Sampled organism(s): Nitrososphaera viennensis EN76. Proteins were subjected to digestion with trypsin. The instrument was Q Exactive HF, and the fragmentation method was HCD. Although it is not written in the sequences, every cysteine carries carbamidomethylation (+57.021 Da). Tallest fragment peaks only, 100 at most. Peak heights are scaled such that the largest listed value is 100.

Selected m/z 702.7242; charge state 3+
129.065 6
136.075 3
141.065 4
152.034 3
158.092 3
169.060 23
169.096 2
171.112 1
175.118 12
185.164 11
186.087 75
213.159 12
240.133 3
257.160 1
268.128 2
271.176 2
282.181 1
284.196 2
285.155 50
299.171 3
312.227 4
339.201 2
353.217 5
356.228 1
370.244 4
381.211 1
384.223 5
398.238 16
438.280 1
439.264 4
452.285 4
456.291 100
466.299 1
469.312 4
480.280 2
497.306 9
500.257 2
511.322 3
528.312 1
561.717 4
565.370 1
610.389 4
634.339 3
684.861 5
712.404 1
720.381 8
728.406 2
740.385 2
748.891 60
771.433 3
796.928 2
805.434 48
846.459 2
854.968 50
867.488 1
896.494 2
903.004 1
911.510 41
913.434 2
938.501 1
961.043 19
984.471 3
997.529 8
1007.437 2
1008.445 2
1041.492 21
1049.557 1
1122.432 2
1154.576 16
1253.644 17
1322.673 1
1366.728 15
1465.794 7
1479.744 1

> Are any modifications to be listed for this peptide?
No modifications to list.

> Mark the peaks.
internal-GA 129.065 | a(2) 158.092 | b(2)-NH3 169.060 | internal-PA 169.096 | internal-LG 171.112 | y(1) 175.118 | internal-VI-CO 185.164 | b(2) 186.087 | internal-VI 213.159 | a(3) 257.160 | b(3)-NH3 268.128 | y(2)-NH3 271.176 | internal-PAL 282.181 | b(3) 285.155 | internal-VIV 312.227 | a(4) 370.244 | b(4)-NH3 381.211 | b(4) 398.238 | y(4)-H2O 438.280 | y(4)-NH3 439.264 | y(4) 456.291 | a(5) 469.312 | b(5)-NH3 480.280 | b(5) 497.306 | b(6) 610.389 | y(11)^2 634.339 | y(12)^2 684.861 | y(13)^2 720.381 | y(14)-NH3^2 740.385 | y(14)^2 748.891 | y(7) 771.433 | y(15)^2 805.434 | y(16)-NH3^2 846.459 | y(16)^2 854.968 | y(17)-NH3^2 903.004 | y(17)^2 911.510 | y(18)^2 961.043 | y(9) 997.529 | y(14)-NH3 1479.744

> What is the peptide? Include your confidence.
GQVIVLGATNRPESLDPALR (very high)

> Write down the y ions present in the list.
y1, y4, y7, y9, y11, y12, y13, y14, y15, y16, y17 and y18.

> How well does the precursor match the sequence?
Theory gives m/z 702.7270; the error is then -4.0 ppm.

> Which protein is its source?
AAA family ATPase, CDC48 subfamily (cdc48-1, A0A060HGR4), residues 322 to 341.